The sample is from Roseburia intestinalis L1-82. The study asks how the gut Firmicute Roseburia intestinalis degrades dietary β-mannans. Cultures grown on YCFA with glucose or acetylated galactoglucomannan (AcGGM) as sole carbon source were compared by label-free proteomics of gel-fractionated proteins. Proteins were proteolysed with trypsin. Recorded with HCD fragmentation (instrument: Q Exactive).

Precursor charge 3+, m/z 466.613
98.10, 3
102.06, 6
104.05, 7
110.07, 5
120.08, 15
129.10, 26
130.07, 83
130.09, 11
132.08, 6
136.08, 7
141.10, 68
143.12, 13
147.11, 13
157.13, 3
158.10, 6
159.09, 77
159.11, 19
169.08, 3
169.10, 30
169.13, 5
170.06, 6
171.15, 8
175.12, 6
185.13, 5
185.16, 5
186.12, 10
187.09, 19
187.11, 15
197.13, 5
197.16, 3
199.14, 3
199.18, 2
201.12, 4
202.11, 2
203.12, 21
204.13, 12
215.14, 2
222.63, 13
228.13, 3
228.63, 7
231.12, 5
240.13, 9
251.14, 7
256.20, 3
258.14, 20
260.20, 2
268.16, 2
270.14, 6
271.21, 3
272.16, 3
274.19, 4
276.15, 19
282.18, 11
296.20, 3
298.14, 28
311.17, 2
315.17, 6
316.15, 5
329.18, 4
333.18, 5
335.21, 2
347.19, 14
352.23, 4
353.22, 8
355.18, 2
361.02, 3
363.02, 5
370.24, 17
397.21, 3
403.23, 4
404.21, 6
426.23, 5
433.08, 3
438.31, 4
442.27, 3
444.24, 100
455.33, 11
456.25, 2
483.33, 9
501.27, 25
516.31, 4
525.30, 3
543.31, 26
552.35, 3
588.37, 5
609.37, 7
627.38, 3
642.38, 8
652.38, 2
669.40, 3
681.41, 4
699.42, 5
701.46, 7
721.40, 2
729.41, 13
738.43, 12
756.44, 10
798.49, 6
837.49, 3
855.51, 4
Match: [Carbamidomethyl]-KLALWSVVPAEK
Confidence: 0.65
Competing matches: K[Carbamidomethyl]LALWSVVPAEK (0.20)
Same sequence; the site is what is uncertain.
Protein: Membrane-associated protease 1 (RIL182_02785, C7GEE9); Measured neutral mass: 1396.817 Da
Explained peaks, taking the likeliest candidate: [(147.11, "y1"), (276.15, "y2"), (347.19, "y3"), (444.24, "y4"), (222.63, "y4²⁺"), (543.31, "y5"), (272.16, "y5²⁺"), (642.38, "y6"), (729.41, "y7"), (186.12, "b1"), (370.24, "b3"), (483.33, "b4"), (669.40, "b5"), (335.21, "b5²⁺"), (756.44, "b6"), (855.51, "b7"), (129.10, "y1-H2O"), (130.09, "y1-NH3"), (258.14, "y2-H2O"), (329.18, "y3-H2O"), (426.23, "y4-H2O"), (525.30, "y5-H2O"), (282.18, "b2-NH3"), (141.10, "b2-H2O²⁺"), (352.23, "b3-H2O"), (353.22, "b3-NH3"), (652.38, "b5-NH3"), (738.43, "b6-H2O"), (837.49, "b7-H2O"), (271.21, "a2"), (455.33, "a4"), (157.13, "int LA-CO"), (159.11, "int SV-CO"), (169.10, "int PA"), (169.13, "int VP-CO"), (171.15, "int VV-CO"), (185.13, "int LA"), (187.11, "int SV"), (197.13, "int VP"), (199.14, "int VV"), (268.16, "int VPA"), (296.20, "int VVP"), (298.14, "int PAE"), (397.21, "int VPAE"), (102.06, "immonium E"), (159.09, "immonium W")]